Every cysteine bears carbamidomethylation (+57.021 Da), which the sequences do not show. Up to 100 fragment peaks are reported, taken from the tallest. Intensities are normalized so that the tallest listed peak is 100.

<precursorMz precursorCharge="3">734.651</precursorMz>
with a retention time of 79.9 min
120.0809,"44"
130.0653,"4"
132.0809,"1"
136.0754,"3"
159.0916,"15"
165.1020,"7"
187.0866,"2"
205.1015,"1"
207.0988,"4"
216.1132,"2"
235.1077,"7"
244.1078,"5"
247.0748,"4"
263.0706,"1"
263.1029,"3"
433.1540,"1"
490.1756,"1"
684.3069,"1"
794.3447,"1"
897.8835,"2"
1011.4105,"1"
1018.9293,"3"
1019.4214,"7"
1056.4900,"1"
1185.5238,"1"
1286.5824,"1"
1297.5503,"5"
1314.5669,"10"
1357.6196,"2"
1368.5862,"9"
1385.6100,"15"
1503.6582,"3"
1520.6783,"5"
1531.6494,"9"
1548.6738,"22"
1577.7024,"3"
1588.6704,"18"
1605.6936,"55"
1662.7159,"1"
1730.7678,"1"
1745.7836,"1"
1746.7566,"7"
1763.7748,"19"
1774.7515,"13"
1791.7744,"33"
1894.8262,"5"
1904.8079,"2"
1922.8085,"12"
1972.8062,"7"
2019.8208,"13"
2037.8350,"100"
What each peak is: 2037.84 b_16+, 1605.69 b_13+, 120.08 immonium F, 1791.77 b_14+, 1548.67 b_12+, 1763.77 a_14+, 1588.67 b_13-NH3+, 159.09 immonium W, 1385.61 b_11+, 1774.75 b_14-NH3+, 2019.82 b_16-H2O+, 1922.81 b_15+, 1314.57 b_10+, 1531.65 b_12-NH3+, 1368.59 b_11-NH3+, 1019.42 b_16++, 235.11 internal-AY, 165.10 y_1+, 1520.68 a_12+, 244.11 internal-GW, 1894.83 a_15+, 1297.55 b_10-NH3+, 247.07 internal-MD, 1577.70 a_13+, 136.08 immonium Y, 1357.62 a_11+, 1904.81 b_15-H2O+, 216.11 internal-GW-CO, 1185.52 b_9+, 794.34 b_13-H2O++, 1286.58 a_10+, 490.18 internal-GWMD, 433.15 internal-WMD, 1056.49 b_8+, 684.31 b_11-H2O++
Candidates:
* QRPRMEEEEEAYGWMDF-[Amidated] (confident, 99%)
Modified residues: amidation on the C-terminus
Intensity explained: 91%
Backbone bonds with an ion: 9 of 16
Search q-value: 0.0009
Protein: Gastrin (Gast, P48757)

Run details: The sample under study is from Mus musculus. Peptidomics of mouse enteroendocrine cells (FACS-purified NeuroD1/YFP-positive cells), gastrointestinal tissue and primary intestinal culture supernatants to identify novel gut-derived peptides. Designs include regional comparison along the gut, basal versus forskolin/IBMX/glucose-stimulated secretion, and lean versus high fat diet-fed mice. Selected candidate peptides were then tested in vivo for effects on glucose tolerance. No protease was added before measurement. Spectra from Q Exactive.